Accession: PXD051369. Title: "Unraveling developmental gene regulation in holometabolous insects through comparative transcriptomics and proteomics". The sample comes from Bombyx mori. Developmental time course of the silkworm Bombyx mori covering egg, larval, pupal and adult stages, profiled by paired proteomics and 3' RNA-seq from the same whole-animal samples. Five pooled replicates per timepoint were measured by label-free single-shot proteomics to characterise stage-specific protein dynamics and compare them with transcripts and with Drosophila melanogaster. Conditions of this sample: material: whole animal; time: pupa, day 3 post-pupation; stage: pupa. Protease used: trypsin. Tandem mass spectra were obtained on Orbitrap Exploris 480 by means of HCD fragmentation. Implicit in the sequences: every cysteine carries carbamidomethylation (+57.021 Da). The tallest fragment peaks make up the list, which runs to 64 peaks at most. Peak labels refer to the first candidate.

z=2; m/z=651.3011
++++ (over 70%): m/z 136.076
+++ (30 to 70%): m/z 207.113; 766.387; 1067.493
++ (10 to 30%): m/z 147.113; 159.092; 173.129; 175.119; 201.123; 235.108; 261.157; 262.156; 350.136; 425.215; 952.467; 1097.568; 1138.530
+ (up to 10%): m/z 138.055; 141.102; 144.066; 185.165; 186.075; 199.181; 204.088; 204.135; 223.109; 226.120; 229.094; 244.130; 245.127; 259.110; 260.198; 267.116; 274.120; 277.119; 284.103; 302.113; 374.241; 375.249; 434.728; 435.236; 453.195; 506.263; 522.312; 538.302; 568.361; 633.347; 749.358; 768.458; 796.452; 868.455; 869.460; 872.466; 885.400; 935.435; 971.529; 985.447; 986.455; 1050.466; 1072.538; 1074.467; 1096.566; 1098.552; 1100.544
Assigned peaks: immonium Y 136.076; immonium W 159.092; y1+ 175.119; a2+ 207.113; internal NN 229.094; b2+ 235.108; y2-NH3+ 245.127; internal DW-CO 274.120; internal DW 302.113; b3+ 350.136; y3+ 425.215; y4+ 538.302; y6-NH3+ 749.358; y6+ 766.387; y7-NH3+ 935.435; y7+ 952.467; y8-NH3+ 1050.466; y8+ 1067.493; y9+ 1138.530
ID: YADWNNIYSR - 99%
Modifications: none
Calculated mass: 1300.5836 Da
Error: +3.1 ppm
Species: Bombyx mori
Order taken from the database: Y8-S9